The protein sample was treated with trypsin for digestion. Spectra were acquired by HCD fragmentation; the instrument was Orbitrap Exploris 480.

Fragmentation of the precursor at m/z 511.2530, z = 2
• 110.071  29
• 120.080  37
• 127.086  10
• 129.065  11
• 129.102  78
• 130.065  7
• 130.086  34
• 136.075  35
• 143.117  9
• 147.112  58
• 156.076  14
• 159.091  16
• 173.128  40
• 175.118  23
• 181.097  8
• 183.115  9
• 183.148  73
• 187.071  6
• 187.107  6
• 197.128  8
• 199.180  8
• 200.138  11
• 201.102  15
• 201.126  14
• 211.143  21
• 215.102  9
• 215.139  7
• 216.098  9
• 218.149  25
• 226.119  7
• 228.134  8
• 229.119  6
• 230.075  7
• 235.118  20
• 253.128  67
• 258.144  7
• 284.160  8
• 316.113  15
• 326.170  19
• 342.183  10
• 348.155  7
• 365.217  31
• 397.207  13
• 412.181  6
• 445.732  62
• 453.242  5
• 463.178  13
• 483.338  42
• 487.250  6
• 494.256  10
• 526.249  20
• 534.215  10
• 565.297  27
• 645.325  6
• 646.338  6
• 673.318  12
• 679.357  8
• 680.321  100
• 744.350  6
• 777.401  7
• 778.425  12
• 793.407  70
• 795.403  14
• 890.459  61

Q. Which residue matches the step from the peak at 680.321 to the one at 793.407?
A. A difference of 113.086 is observed; it matches leucine or isoleucine (L/I), residue mass 113.084.

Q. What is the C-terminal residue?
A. Lysine, written K.

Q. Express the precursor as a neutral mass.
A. 1020.491 Da, calculated as (m/z − 1.00728) × 2.

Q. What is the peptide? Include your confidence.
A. MPIDAEFAK (99%)

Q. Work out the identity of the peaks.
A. 120.080 is immonium F, 129.102 is y1-H2O, 130.086 is y1-NH3, 147.112 is y1, 183.148 is internal PI-CO, 187.071 is internal DA, 200.138 is y2-H2O, 201.102 is a2, 201.126 is y2-NH3, 211.143 is internal PI, 218.149 is y2, 229.119 is internal ID, 316.113 is internal DAE, 326.170 is internal PID, 342.183 is b3, 348.155 is internal AEF, 365.217 is y3, 397.207 is y7++, 445.732 is y8++, 463.178 is internal DAEF, 494.256 is y4, 526.249 is internal PIDAE, 565.297 is y5, 673.318 is internal PIDAEF, 680.321 is y6, 793.407 is y7, 890.459 is y8

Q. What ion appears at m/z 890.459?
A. m/z 890.459 represents y8, namely the last 8 residues (PIDAEFAK), charge 1+.